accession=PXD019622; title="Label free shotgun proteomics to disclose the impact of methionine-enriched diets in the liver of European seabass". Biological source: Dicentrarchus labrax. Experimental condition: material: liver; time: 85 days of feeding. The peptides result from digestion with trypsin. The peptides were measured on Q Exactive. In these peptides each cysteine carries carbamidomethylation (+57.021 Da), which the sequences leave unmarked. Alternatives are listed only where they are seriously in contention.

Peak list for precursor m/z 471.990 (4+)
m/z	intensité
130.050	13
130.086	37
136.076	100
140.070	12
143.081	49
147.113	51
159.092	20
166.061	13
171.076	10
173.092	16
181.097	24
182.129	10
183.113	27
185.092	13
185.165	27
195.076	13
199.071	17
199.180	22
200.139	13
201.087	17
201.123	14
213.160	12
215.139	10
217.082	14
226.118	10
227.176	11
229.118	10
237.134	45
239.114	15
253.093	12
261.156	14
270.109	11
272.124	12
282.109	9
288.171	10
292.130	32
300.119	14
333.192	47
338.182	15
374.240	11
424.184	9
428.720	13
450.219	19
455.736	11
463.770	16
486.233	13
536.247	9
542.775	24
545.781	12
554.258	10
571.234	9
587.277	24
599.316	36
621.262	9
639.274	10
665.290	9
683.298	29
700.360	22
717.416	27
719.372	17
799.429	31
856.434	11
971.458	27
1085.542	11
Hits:
#1 AAETSEVLLDHEKEWK (0.99)
PTMs: none
Formula: C83H129N21O29
Calculated monoisotopic mass: 1883.9265 Da
Explained intensity: 29%
Bonds covered: 9 of 15
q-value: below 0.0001
Source protein: Arginine--tRNA ligase, cytoplasmic (rars1, A0A8C4GW49)
Protein positions: 588-603
Observed mass: 1883.931 Da
What each peak is: 147.113 y1 | 143.081 b2 | 333.192 y2 | 130.086 y1-NH3 | 599.316 y9^2+ | 971.458 y7 | 542.775 y8^2+ | 159.092 immonium W | 719.372 y5 | 428.720 y6^2+ | 486.233 y7^2+ | 272.124 b3 | 856.434 y6 | 571.234 b6-H2O